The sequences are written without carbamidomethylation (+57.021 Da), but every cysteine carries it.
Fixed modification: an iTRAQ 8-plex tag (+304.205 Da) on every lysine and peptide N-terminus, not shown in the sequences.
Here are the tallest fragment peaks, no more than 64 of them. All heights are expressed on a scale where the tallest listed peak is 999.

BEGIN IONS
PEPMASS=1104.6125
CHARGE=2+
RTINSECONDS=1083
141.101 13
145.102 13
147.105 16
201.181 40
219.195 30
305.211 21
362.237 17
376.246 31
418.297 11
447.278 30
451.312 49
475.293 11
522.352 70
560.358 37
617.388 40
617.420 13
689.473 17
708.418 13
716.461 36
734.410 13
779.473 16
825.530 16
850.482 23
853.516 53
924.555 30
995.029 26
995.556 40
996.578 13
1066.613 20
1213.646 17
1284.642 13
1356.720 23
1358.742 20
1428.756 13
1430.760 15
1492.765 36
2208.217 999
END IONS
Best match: AALGVHAAAYEAAADAK
Confidence in the match: confident, 99%
PTMs: only the fixed ones
Elemental formula: C84[13C]14H158N26[15N]2O29
Calculated monoisotopic mass: 2207.2160 Da
Precursor error: -2.5 ppm
Bond coverage: 13 of 16
Neutral mass: 2207.210 Da
Annotated peaks: cleaved tag = 305.211 | b1 = 376.246 | b2 = 447.278 | y1 = 451.312 | y2 = 522.352 | b3 = 560.358 | b4 = 617.388 | y4 = 708.418 | b5 = 716.461 | y6 = 850.482 | b6 = 853.516 | b7 = 924.555 | b9 = 1066.613 | y9 = 1213.646 | y10 = 1284.642 | b11 = 1358.742 | y12 = 1492.765 | parent = 2208.217

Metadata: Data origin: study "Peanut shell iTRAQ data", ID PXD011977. Derived from Arachis hypogaea. The sample: run type: fraction series; material: shell; extract: high-pH reversed-phase peptide fraction; itraq channels: mixed treatment conditions. Protease for the digest: trypsin. The measurements were made on TripleTOF 5600.